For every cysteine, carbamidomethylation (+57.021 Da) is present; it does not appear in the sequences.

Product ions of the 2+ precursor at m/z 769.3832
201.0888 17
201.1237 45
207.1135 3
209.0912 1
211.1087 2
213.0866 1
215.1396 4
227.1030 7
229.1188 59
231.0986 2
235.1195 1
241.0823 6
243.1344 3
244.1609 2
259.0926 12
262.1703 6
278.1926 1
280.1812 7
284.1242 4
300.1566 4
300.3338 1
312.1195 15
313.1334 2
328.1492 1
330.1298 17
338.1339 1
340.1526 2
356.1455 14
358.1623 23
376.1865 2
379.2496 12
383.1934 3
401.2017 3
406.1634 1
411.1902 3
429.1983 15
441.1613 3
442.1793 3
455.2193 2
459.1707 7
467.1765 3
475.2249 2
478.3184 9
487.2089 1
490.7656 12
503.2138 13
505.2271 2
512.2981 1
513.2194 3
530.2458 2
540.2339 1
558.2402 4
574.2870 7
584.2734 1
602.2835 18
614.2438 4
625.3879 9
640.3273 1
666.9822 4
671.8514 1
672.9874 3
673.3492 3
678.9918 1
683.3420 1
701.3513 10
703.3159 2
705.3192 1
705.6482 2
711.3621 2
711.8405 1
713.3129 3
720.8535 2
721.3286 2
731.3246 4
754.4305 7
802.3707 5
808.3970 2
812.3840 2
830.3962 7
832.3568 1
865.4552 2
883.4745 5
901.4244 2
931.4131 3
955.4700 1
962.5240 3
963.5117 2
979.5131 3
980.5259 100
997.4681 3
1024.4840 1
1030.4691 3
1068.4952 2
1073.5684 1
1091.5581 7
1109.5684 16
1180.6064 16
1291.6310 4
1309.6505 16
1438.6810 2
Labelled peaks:
- 980.5259: y8
- 229.1188: b2
- 201.1237: a2
- 358.1623: b3
- 602.2835: internal PEEFV
- 201.0888: internal EA
- 330.1298: internal EEA
- 1109.5684: y9
- 1180.6064: y10
- 1309.6505: y11
- 312.1195: internal EEA-H2O
- 429.1983: b4
- 356.1455: internal EPE
- 503.2138: internal PEEF
- 490.7656: y8^2
- 259.0926: internal EE
- 379.2496: y3
- 701.3513: internal PEEFVV
- 625.3879: y5
- 478.3184: y4
- 227.1030: internal EP
- 754.4305: y6
- 280.1812: y2
- 1091.5581: y9-H2O
- 459.1707: internal EEAE
- 262.1703: y2-H2O
- 241.0823: internal EE-H2O
- 883.4745: y7
- 558.2402: b5
- 1291.6310: y11-H2O
- 401.2017: a4
- 411.1902: b4-H2O
- 962.5240: y8-H2O
- 530.2458: a5
- 231.0986: internal EE-CO
- 376.1865: internal EFV
- 1438.6810: y12
- 211.1087: b2-H2O
- 505.2271: internal EEFV
- 340.1526: b3-H2O
- 865.4552: y7-H2O
- 540.2339: b5-H2O
- 338.1339: internal EPE-H2O
- 209.0912: internal EP-H2O
- 406.1634: internal EEF
Candidate peptides:
* VEEAEPEEFVVEK(+4) (0.99)
Calculated mass: 1536.7497 Da
Error: +1.4 ppm
Share of listed intensity explained: 80%
Bonds covered: 11 of 12
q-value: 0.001
From protein: Chromobox protein homolog 3 (CBX3, Q13185)
Protein positions: 22-34
Observed mass: 1536.752 Da
Order taken from the database: E12-K13

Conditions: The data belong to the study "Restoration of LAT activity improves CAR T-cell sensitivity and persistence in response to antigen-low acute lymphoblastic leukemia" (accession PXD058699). Sample species: Homo sapiens. The sample: strain: Jurkat (CD22BBz CAR clone) co-incubated with NALM6; material: cells; time: 15 min co-incubation; extract: phosphopeptides (TiO2 and Fe-NTA enrichment); fraction: high pH fraction 6. The protease used was trypsin. Instrument used: Q Exactive HF-X. Fragmentation used: HCD.